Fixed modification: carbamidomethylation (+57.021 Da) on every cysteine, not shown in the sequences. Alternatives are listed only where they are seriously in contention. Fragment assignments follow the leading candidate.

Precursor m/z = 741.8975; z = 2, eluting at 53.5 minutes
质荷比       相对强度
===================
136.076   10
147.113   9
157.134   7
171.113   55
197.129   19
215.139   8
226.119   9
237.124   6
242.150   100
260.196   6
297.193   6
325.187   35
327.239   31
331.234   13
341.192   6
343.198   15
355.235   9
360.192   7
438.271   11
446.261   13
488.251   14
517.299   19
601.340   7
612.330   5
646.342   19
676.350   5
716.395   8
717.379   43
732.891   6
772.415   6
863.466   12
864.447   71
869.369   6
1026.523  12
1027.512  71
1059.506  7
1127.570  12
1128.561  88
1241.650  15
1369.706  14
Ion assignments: 242.15 -> b3, 1128.56 -> y10, 1027.51 -> y9, 864.45 -> y8, 171.11 -> b2, 717.38 -> y7, 327.24 -> a4, 646.34 -> y6, 517.30 -> y5, 197.13 -> LT-H2O internal, 1241.65 -> y11, 343.20 -> GALT internal, 1369.71 -> y13, 331.23 -> y3, 446.26 -> y4, 438.27 -> b5-H2O, 136.08 -> immonium Y, 355.24 -> b4, 147.11 -> y1, 215.14 -> LT internal, 601.34 -> b6-H2O, 732.89 -> prec-H2O++, 260.20 -> y2, 676.35 -> y13-H2O++
Shortlist:
1. IGALTYFAQ(+0.98)ADALK, probability 0.99
Molecular formula: C69H107N15O21; Precursor mass error: +2.6 ppm; Intensity explained: 81%; From protein: Long-chain-fatty-acid--CoA ligase ACSBG2 (ACSBG2, Q5FVE4); Residues the ladder does not order: none

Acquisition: Sample origin: Homo sapiens. Cleavage enzyme: trypsin. Fragmented using HCD.